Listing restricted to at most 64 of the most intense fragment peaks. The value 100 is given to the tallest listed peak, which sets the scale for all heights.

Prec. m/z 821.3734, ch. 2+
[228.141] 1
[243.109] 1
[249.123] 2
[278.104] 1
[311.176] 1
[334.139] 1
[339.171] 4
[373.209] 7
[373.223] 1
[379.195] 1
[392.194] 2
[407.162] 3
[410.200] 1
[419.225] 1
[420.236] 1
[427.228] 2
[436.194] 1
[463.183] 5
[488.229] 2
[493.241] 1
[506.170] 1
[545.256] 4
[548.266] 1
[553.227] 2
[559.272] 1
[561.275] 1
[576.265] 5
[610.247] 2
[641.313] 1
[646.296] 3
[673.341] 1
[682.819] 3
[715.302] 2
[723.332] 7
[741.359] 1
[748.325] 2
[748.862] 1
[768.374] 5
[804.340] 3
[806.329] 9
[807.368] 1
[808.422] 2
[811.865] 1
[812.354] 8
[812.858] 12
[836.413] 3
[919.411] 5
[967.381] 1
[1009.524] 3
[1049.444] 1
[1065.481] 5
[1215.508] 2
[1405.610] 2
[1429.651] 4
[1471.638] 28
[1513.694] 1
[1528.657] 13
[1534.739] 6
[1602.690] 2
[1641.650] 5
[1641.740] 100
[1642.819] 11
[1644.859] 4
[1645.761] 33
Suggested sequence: LGP[+15.9949]YEFIC[+57.0215]TGDPEK
How sure: medium, 70%
Observed mass: 1640.732 Da
Fragment matches:
334.139  int(GP[+15.9949]Y)
373.209  y3
463.183  int(GP[+15.9949]YE)
488.229  y4
545.256  y5
548.266  a5
553.227  int(P[+15.9949]YEF)
576.265  b5
646.296  y6
723.332  b6
806.329  y7
808.422  a7
812.858  precursor-17^2+
836.413  b7
919.411  y8
1049.444  y9-17
1471.638  y12
1528.657  y13
1641.740  precursor

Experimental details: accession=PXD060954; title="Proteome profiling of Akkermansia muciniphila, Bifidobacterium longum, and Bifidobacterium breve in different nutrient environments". This sample is of Akkermansia muciniphila ATCC BAA-835 origin. Recorded for this sample: strain: ATCC BAA-835; treatment: monoculture; medium: BHI base medium; material: cell pellet; time: 24 h. Proteins were digested with trypsin. The instrument used was timsTOF Pro.